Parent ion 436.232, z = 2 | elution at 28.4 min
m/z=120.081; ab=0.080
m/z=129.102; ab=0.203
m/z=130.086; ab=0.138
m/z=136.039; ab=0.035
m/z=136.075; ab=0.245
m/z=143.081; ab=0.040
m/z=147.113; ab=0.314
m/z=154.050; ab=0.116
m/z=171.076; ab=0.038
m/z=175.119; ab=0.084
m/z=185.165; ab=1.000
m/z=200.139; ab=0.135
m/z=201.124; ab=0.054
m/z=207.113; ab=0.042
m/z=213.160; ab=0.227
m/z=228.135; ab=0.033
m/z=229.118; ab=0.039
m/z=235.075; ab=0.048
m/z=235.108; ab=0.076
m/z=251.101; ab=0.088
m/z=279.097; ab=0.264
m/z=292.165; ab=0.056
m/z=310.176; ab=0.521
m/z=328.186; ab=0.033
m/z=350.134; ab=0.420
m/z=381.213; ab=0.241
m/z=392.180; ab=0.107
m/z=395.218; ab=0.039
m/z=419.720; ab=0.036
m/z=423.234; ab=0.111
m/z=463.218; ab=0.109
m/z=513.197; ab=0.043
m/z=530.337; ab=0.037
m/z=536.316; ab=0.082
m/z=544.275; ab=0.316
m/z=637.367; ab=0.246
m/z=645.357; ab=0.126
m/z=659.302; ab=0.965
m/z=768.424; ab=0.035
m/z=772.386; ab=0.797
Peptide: VLDYAYK
Probability: 99%
Monoisotopic mass: 870.4487 Da; Intensity explained: 83%; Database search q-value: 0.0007; Observed mass: 870.449 Da; Residues the ladder does not order: none
Fragment assignments:
129.10: y1-18
130.09: y1-17
136.08: imm. Y
147.11: y1
185.17: a2
201.12: internal-LD-28
207.11: internal-YA-28
213.16: b2
229.12: internal-LD
235.11: internal-YA
251.10: internal-DY-28
279.10: internal-DY
292.17: y2-18
310.18: y2
328.19: b3
350.13: internal-DYA
381.21: y3
392.18: internal-LDY
463.22: internal-LDYA
513.20: internal-DYAY
544.28: y4
659.30: y5
772.39: y6

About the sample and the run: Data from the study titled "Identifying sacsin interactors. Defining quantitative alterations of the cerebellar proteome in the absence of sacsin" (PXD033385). The study's record names Homo sapiens and Mus musculus. Experimental condition: strain: C57BL/6; material: cerebellum; genotype: Sacs knockout; extract: whole tissue lysate (8 M urea); method: Orbitrap Exploris 480. Digest: trypsin. Fragmentation used: HCD.